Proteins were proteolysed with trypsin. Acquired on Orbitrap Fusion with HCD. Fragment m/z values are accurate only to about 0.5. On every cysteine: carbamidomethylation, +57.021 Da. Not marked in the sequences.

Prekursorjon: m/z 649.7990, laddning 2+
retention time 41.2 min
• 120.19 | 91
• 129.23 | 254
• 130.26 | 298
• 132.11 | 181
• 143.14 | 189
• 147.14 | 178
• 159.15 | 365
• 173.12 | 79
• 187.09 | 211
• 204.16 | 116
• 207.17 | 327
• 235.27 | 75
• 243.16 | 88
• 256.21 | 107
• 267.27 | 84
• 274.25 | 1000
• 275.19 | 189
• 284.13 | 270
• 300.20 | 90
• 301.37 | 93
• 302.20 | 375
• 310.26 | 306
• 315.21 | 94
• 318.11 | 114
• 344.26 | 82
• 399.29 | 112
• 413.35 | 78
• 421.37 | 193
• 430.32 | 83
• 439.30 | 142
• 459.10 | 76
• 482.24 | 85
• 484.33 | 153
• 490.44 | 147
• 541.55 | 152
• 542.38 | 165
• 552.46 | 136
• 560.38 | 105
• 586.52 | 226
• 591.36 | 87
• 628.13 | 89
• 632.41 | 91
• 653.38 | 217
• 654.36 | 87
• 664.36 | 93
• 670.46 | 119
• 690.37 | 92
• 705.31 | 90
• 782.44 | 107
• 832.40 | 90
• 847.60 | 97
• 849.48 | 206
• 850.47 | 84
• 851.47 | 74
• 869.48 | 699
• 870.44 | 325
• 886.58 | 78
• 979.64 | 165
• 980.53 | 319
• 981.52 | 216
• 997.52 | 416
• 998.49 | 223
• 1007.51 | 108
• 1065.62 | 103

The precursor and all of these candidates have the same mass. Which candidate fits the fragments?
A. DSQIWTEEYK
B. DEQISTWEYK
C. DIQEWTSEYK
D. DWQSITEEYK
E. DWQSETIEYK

Option E. Matching b and y ions: 4 for A, 3 for B, 3 for C, 8 for D and 10 for E.

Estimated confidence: near certain
Assignments:
ion	m/z
a2	274.25
y7	869.48
y8	997.52
b2	302.20
imm. W	159.15
y7 isotope	870.44
y8-NH3	980.53
y2	310.26
b2-H2O	284.13
y1-H2O	129.23
y8 isotope	998.49
y5	653.38
y8-NH3 isotope	981.52
y1	147.14
y3	439.30
y4	552.46
y6	782.44
a7	832.40
y5 isotope	654.36
b3	430.32
b3-NH3	413.35